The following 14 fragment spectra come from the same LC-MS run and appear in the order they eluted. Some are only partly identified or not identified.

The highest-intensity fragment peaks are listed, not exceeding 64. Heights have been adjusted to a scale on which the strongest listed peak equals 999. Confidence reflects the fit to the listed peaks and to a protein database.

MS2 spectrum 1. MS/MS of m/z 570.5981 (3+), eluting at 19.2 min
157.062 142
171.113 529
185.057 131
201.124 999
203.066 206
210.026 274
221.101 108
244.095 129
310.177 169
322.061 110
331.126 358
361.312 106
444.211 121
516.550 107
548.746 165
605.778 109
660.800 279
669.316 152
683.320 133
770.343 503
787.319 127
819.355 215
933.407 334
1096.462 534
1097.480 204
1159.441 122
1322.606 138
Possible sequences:
* AVSDQLYNHEENYK	90%
Calculated mass: 1708.7693 Da
Precursor error: +1.9 ppm
Explained intensity: 59%
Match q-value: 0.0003
Order not fixed by the main ion series: A1-V2, S3-D4, Q5-L6, H9-N12, Y13-K14
Peaks accounted for: 1096.46 y8+, 171.11 b2+, 770.34 y12++, 331.13 internal-SDQ, 933.41 y7+, 660.80 y10-NH3++, 819.36 y6+, 203.07 internal-SD, 310.18 y2+, 548.75 y8++, 669.32 y10++, 185.06 internal-SD-H2O, 244.10 internal-DQ, 444.21 internal-SDQL

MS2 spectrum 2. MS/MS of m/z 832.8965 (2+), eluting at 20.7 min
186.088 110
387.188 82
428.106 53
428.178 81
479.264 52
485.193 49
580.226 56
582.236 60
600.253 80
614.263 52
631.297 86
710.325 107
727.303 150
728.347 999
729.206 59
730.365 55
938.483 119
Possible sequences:
* [Acetyl]-AANEGNQPIPPEEEK	90%
Calculated mass: 1663.7689 Da
Precursor error: +5.7 ppm
Explained intensity: 75%
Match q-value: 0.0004
Order not fixed by the main ion series: A1-E4, G5-Q7, P8-I9, P11-K15
Peaks accounted for: 728.35 y6+, 727.30 b7+, 938.48 y8+, 186.09 internal-AN, 631.30 y5+, 387.19 y3-H2O+, 428.18 b4+, 614.26 y5-NH3+

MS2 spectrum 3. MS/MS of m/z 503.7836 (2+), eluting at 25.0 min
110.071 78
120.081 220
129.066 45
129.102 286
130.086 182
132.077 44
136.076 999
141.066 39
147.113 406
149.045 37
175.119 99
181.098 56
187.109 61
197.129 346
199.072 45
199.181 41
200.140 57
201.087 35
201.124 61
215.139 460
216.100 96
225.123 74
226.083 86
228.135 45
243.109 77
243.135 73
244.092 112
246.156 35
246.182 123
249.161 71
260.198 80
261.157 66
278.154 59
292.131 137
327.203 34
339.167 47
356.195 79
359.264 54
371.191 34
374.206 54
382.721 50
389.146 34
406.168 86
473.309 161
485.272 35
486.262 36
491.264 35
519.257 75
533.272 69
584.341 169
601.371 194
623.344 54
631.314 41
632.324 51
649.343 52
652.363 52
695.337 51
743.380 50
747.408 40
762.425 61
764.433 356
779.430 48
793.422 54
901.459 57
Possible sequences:
* ELYQNLVK	99%
Calculated mass: 1005.5495 Da
Precursor error: +3.1 ppm
Explained intensity: 61%
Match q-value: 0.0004
Order not fixed by the main ion series: E1-L2
Peaks accounted for: 136.08 immonium Y, 215.14 a2+, 147.11 y1+, 764.43 y6+, 129.10 y1-H2O+, 601.37 y5+, 130.09 y1-NH3+, 584.34 y5-NH3+, 473.31 y4+, 292.13 internal-YQ, 246.18 y2+, 356.20 internal-QNL, 243.11 internal-QN, 519.26 internal-LYQN, 225.12 b2-H2O+, 243.14 b2+, 200.14 internal-NL-CO, 359.26 y3+, 374.21 y6-NH3++, 382.72 y6++, 743.38 b6-H2O+, 228.14 internal-NL, 747.41 y6-NH3+, 327.20 internal-NLV

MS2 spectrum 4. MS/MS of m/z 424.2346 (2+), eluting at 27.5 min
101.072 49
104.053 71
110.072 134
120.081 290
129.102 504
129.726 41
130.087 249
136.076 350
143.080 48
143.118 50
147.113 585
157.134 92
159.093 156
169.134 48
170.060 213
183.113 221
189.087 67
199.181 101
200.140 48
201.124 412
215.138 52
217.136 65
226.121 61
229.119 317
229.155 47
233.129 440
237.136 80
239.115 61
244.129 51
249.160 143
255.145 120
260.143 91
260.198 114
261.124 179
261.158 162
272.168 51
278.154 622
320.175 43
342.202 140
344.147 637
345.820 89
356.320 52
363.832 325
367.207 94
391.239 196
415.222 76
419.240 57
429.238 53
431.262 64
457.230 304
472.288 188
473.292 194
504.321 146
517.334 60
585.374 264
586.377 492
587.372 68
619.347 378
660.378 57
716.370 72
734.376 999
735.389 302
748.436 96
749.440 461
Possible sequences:
* LDDLLMK	99%
Calculated mass: 846.4521 Da
Precursor error: +3.0 ppm
Explained intensity: 48%
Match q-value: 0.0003
Order not fixed by the main ion series: none
Peaks accounted for: 734.38 y6+, 344.15 b3+, 278.15 y2+, 147.11 y1+, 129.10 y1-H2O+, 201.12 a2+, 619.35 y5+, 229.12 b2+, 457.23 b4+, 130.09 y1-NH3+, 391.24 y3+, 261.12 y2-NH3+, 504.32 y4+, 342.20 internal-DLL, 260.14 y2-H2O+, 716.37 y6-H2O+, 104.05 immonium M, 429.24 a4+

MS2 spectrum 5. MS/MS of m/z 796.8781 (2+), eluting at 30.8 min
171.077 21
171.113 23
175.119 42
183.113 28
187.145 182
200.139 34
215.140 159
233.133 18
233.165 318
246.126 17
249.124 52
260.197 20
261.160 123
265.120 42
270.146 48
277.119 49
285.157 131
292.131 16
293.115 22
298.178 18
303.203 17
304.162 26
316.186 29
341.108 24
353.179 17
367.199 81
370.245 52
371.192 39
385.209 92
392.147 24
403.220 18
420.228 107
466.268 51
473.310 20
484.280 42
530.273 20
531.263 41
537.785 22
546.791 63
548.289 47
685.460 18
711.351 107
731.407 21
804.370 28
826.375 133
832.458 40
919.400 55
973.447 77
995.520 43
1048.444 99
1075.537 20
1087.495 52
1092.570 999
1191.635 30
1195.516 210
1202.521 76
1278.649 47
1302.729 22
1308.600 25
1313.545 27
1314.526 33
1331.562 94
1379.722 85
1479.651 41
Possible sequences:
* IGNIFEDEELEER	90%
Calculated mass: 1591.7366 Da
Precursor error: +3.2 ppm
Explained intensity: 15%
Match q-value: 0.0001
Order not fixed by the main ion series: E8-E11
Peaks accounted for: 1195.52 y9+, 285.16 b3+, 1048.44 y8+, 919.40 y7+, 175.12 y1+, 1479.65 y12+, 804.37 y6+, 304.16 y2+, 1308.60 y10+, 171.11 b2+

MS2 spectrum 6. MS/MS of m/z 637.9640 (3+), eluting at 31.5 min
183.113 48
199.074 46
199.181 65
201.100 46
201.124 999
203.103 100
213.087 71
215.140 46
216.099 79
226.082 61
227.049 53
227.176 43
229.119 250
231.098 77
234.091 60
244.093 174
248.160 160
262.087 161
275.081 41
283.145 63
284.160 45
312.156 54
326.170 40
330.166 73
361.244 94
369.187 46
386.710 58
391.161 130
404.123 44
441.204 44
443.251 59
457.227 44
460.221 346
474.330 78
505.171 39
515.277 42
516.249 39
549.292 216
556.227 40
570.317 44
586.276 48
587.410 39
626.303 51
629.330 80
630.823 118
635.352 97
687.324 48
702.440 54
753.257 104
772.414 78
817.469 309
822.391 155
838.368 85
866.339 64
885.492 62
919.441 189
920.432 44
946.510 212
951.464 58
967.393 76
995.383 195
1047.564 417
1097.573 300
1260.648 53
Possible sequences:
* TC[Carbamidomethyl]NEFYPDLHFNNIK	99%
Calculated mass: 1910.8621 Da
Precursor error: +4.2 ppm
Explained intensity: 18%
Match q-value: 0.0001
Order not fixed by the main ion series: T1-C2, N3-E4, P7-D8, F11-K15
Peaks accounted for: 1097.57 y9+, 549.29 y9++, 262.09 b2+, 630.82 y10++, 635.35 y5+, 772.41 y6+, 885.49 y7+, 234.09 a2+, 443.25 y7++, 386.71 y6++, 1260.65 y10+, 505.17 b4+
Probable second peptide in the scan: DLTEDDLLITK (2+, m/z 638.34): 229.12 b2+, 248.16 y2+, 330.17 b3+, 361.24 y3+, 474.33 y4+, 587.41 y5+, 702.44 y6+, 817.47 y7+, 946.51 y8+, 1047.56 y9+

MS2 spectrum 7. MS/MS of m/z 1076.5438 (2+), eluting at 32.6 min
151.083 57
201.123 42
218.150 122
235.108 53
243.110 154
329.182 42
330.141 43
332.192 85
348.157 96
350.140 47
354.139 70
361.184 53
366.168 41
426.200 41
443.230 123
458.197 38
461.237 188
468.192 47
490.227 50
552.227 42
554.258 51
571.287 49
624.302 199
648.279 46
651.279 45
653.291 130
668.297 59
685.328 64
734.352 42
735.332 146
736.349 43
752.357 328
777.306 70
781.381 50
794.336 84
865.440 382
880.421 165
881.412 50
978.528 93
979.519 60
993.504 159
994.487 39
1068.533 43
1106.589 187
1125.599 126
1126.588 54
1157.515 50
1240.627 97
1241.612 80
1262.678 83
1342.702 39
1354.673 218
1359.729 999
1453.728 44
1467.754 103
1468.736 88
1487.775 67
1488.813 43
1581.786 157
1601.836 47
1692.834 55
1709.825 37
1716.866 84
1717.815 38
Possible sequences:
* LSNQQNLNDFIIQYNEAK	99%
Calculated mass: 2151.0596 Da
Precursor error: +6.2 ppm
Explained intensity: 47%
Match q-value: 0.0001
Order not fixed by the main ion series: L1-S2, N3-Q4, N15-E16, A17-K18
Peaks accounted for: 865.44 y7+, 752.36 y6+, 1354.67 y11+, 624.30 y5+, 461.24 y4+, 1581.79 y13+, 243.11 internal-NQ, 735.33 y6-NH3+, 1125.60 y9+, 443.23 b4+, 218.15 y2+, 1467.75 y12+, 1240.63 y10+, 978.53 y8+, 685.33 b6+, 668.30 b6-NH3+, 1692.83 y14-NH3+, 554.26 b5-NH3+, 1157.52 b10-NH3+, 781.38 b7-NH3+, 571.29 b5+, 330.14 internal-SNQ, 329.18 y3-H2O+, 734.35 y6-H2O+, 201.12 b2+, 426.20 b4-NH3+, 1709.83 y14+

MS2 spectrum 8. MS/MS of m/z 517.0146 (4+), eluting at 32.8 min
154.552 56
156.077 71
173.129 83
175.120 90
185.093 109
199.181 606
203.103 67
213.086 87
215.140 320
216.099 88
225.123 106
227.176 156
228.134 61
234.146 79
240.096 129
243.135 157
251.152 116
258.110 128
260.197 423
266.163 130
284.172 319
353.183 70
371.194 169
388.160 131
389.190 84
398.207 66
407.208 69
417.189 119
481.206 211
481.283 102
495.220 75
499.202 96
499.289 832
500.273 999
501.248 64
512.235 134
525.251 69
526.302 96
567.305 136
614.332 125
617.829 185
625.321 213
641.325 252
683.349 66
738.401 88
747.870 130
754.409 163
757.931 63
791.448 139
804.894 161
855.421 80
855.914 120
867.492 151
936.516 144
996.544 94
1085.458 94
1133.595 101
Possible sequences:
* ILETNEMTHEILDEIHK	99%
Calculated mass: 2064.0198 Da
Precursor error: +4.6 ppm
Explained intensity: 32%
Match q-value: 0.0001
Order not fixed by the main ion series: E14-I15, H16-K17
Peaks accounted for: 199.18 a2+, 284.17 y2+, 641.33 y5+, 617.83 y10++, 754.41 y6+, 804.89 y13++, 227.18 b2+, 867.49 y7+, 567.31 y9++, 266.16 y2-H2O+, 747.87 y12++, 1133.60 y9+, 526.30 y4+, 499.20 internal-EMTH, 996.54 y8+, 855.42 y14++, 495.22 internal-DEIH, 683.35 y11++

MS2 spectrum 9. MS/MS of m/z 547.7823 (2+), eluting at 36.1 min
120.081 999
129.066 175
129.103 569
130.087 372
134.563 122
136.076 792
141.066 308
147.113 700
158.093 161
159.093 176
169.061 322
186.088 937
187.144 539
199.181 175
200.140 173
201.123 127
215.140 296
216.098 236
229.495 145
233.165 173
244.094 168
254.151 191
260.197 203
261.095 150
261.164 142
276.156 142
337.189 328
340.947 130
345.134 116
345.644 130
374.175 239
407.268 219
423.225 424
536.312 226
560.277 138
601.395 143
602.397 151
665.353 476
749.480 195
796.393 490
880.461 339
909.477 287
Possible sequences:
* ANLMEIFEK	99%
Calculated mass: 1093.5478 Da
Precursor error: +2.1 ppm
Explained intensity: 51%
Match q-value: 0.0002
Order not fixed by the main ion series: A1-N2
Peaks accounted for: 120.08 immonium F, 186.09 b2+, 147.11 y1+, 129.10 y1-H2O+, 796.39 y6+, 665.35 y5+, 423.23 y3+, 130.09 y1-NH3+, 169.06 b2-NH3+, 909.48 y7+, 374.18 internal-LME, 536.31 y4+, 158.09 a2+, 276.16 y2+

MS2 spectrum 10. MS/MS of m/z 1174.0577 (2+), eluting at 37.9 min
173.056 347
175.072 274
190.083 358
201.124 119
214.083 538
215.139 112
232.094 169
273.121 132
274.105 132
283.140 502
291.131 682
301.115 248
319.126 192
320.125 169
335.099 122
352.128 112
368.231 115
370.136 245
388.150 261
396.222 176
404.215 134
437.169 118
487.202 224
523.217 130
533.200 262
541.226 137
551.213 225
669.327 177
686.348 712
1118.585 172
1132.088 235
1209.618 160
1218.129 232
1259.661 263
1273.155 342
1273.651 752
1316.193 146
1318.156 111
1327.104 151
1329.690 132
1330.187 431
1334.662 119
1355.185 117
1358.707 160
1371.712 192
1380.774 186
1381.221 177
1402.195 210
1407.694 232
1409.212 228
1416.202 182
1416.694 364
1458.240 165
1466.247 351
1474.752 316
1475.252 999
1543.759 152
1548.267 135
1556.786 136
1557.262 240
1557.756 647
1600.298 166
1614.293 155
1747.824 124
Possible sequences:
* DIEEITENYNLNAELYFEK	60%
* TSSASRLSSTSFM[Oxidation]SEQSERPR	15%
More than one peptide fits the precursor and some of the fragments.
Peaks accounted for (top candidate): 487.20 b4+, 1747.82 y14+, 201.12 a2+

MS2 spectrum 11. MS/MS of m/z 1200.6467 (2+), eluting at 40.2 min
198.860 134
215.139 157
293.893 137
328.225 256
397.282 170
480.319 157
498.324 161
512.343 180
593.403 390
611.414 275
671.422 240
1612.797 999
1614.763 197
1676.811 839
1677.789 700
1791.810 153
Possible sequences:
* TIILAVLPANADM[Oxidation]STSDALQIAR	90%
Calculated mass: 2399.2730 Da
Precursor error: +2.4 ppm
Explained intensity: 68%
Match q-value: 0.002
Order not fixed by the main ion series: T1-I2, L4-A5, P8-D17, A18-R23
Peaks accounted for: 1612.80 y16-CH4SO+, 1676.81 y16+, 593.40 b6-H2O+, 611.41 b6+, 328.23 b3+, 671.42 y6+, 512.34 b5+, 397.28 internal-ILAV, 215.14 b2+

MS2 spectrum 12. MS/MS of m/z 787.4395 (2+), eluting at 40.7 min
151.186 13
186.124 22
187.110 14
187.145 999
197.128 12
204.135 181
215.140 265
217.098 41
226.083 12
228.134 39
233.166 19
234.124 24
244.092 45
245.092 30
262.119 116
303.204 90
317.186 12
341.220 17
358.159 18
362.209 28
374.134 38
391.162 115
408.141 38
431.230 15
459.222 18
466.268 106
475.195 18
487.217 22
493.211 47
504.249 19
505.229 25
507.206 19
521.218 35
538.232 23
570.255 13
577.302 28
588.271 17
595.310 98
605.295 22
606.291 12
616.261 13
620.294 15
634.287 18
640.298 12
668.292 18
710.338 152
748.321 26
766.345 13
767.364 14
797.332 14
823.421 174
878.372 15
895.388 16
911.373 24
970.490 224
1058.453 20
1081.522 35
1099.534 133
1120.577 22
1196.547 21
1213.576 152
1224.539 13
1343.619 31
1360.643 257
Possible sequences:
* LNLINTLC[Carbamidomethyl]LVSEGK	90%
Calculated mass: 1572.8545 Da
Precursor error: +6.3 ppm
Explained intensity: 7%
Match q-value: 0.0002
Order not fixed by the main ion series: L1-N2, N5-E12, G13-K14
Peaks accounted for: 204.14 y2+, 228.13 b2+, 186.12 y2-H2O+, 1120.58 y10+, 341.22 b3+, 187.11 y2-NH3+
Probable second peptide in the scan: TIFNEFLDEYVGK (2+, m/z 787.90): 215.14 b2+, 303.20 y3+, 362.21 b3+, 466.27 y4+, 595.31 y5+, 605.30 b5+, 710.34 y6+, 823.42 y7+, 970.49 y8+, 1099.53 y9+, 1213.58 y10+, 1360.64 y11+

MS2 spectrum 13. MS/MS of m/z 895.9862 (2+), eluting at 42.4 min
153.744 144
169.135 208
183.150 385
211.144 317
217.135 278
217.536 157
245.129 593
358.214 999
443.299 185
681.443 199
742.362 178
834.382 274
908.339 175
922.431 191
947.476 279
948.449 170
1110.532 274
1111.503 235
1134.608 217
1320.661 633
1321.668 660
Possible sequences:
* IPFLPLYITTC[Carbamidomethyl]NNPK	90%
Calculated mass: 1789.9437 Da
Precursor error: +7.9 ppm
Explained intensity: 72%
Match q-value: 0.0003
Order not fixed by the main ion series: I1-P2, P5-L6, T9-K15
Peaks accounted for: 358.21 b3+, 1321.67 y11+ 13C, 1320.66 y11+, 245.13 internal-PF, 183.15 a2+, 211.14 b2+, 947.48 y8+, 217.14 internal-PF-CO, 834.38 y7+, 1110.53 y9+, 681.44 b6+

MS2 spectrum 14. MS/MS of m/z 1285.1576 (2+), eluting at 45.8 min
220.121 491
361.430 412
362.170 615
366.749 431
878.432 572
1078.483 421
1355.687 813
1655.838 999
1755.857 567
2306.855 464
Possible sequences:
* VFDYIYISNVYNANDIYELIK	60%
Peaks accounted for: 1655.84 y14+, 1355.69 y11+, 362.17 b3+

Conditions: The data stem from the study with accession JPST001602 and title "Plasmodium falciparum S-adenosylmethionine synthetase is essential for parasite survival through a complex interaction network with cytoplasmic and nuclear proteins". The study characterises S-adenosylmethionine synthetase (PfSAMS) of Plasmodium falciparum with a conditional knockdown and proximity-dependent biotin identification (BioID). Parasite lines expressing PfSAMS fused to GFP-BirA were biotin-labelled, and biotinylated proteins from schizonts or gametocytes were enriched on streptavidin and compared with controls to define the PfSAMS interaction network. The sample: organism: Plasmodium falciparum; strain: NF54; extract: streptavidin pull-down of biotinylated proteins; method: nanoLC-MS/MS Orbitrap Exploris 480 DDA positive mode. Digestion was done with trypsin. Peptide fragmentation: HCD.